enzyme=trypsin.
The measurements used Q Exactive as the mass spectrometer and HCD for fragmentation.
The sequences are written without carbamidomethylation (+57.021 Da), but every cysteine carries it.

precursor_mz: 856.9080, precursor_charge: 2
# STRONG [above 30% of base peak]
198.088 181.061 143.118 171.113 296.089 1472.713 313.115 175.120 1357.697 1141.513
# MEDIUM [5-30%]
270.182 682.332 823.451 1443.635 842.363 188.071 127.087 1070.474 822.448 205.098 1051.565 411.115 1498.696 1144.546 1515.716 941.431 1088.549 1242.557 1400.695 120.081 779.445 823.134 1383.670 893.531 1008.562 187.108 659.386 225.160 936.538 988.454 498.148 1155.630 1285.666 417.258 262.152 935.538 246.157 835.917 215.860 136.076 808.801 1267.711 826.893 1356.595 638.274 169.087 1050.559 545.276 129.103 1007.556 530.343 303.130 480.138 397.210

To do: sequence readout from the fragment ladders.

Charge 2+ and m/z 856.9080 put the neutral mass of the precursor at 1711.801 Da.

y ladder (C-terminus first), start = water + proton (19.018):
y1 205.098: +186.080 = W
y? 545.276: +340.178 = a gap of unknown composition
y? 682.332: +137.056 = H
y? 842.363: +160.031 = C(+57.02)
y? 941.431: +99.068 = V
y? 1070.474: +129.043 = E
y? 1141.513: +71.039 = A
y? 1242.557: +101.044 = T
y? 1356.595: +114.038 = N
y? 1443.635: +87.040 = S
Final y -> MH+: 269.17 = a gap, perhaps L/I + R

b ladder from the N-terminus, baseline proton = 1.007:
b2 171.113: +170.106 = a gap, perhaps A + V, or G + L/I
b3 270.182: +99.069 = V

These singly charged ions give only part of the sequence: <170.106>VSNTAEVCH<340.178>W.

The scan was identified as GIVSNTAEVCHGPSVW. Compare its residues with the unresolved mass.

170.106 = GI (calculated 170.106)
340.178 = GPSV (calculated 340.175)
The peptide's calculated mass is 1711.799 Da.

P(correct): 99%
Matched peaks: 143.118 a2, 171.113 b2, 205.098 y1, 270.182 b3, 303.130 int(SNT), 545.276 y5, 682.332 y6, 842.363 y7, 941.431 y8, 1070.474 y9, 1141.513 y10, 1242.557 y11, 1356.595 y12, 1443.635 y13